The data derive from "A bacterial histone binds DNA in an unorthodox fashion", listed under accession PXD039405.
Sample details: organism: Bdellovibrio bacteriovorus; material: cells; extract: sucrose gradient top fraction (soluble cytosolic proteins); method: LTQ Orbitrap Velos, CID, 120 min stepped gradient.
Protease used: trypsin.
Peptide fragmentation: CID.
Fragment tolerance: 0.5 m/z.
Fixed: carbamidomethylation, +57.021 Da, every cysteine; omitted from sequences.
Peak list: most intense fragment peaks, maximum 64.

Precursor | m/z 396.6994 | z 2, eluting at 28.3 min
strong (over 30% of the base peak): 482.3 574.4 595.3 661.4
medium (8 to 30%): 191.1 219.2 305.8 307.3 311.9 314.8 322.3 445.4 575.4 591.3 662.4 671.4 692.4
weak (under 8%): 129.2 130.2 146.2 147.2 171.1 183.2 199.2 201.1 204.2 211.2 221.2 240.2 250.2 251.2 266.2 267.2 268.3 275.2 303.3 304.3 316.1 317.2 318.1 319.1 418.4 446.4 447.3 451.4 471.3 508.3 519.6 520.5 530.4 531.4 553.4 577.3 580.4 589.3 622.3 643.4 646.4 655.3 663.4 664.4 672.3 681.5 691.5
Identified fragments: 147.2 y_1, 204.2 y_2, 275.2 y_3, 445.4 y_5, 574.4 y_6, 661.4 y_7, 219.2 b_2, 447.3 b_4, 589.3 b_6, 646.4 b_7, 129.2 y_1-H2O, 643.4 y_7-H2O, 322.3 y_7-H2O(2+), 201.1 b_2-H2O, 191.1 a_2, 446.4 y_5 13C, 575.4 y_6 13C, 662.4 y_7 13C
Sequence: MSEVAAGK
How sure: near certain, 99%
Mods: none | Calculated mass: 791.3847 Da | Explained intensity: 48% | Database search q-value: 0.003 | Taxon: Bdellovibrio bacteriovorus | Precursor neutral mass: 791.384 Da | Residues the ladder does not order: none